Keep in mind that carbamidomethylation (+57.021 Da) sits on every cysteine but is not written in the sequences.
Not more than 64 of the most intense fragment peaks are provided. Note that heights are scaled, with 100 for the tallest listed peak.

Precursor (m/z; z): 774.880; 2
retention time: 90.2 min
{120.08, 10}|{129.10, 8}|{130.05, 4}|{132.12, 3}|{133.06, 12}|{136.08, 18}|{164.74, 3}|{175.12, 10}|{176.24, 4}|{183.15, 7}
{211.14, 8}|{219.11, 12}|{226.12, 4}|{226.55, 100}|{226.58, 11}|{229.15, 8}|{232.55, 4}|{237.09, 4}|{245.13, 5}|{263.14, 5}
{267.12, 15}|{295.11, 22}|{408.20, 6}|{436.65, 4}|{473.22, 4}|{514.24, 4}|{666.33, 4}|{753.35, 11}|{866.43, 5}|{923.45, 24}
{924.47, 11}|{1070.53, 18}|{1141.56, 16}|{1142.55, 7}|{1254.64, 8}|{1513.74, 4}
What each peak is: y1 175.12 | y5 666.33 | y6 753.35 | y7 866.43 | y8 923.45 | y9 1070.53 | y10 1141.56 | y11 1254.64 | b2 295.11 | b3 408.20 | a2 267.12 | internal-AF 219.11 | internal-ML 245.13 | imm. F 120.08 | imm. Y 136.08
Candidate sequences:
1) YMLAFGLSETNFR, high
Formula: C71H105N17O20S; Calculated mass: 1547.7442 Da; Cleavages seen: 8 of 12; Organism: Fervidobacterium changbaicum; Termini: one end was not made by the enzyme; Order not fixed by the main ion series: Y1-M2, E9-F12

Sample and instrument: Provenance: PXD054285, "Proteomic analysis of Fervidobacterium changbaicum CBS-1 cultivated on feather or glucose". The biological source of the sample is Fervidobacterium changbaicum. Conditions of this sample: strain: CBS-1; genome: CP026721. The sample was digested using trypsin. Instrument: Orbitrap Exploris 480.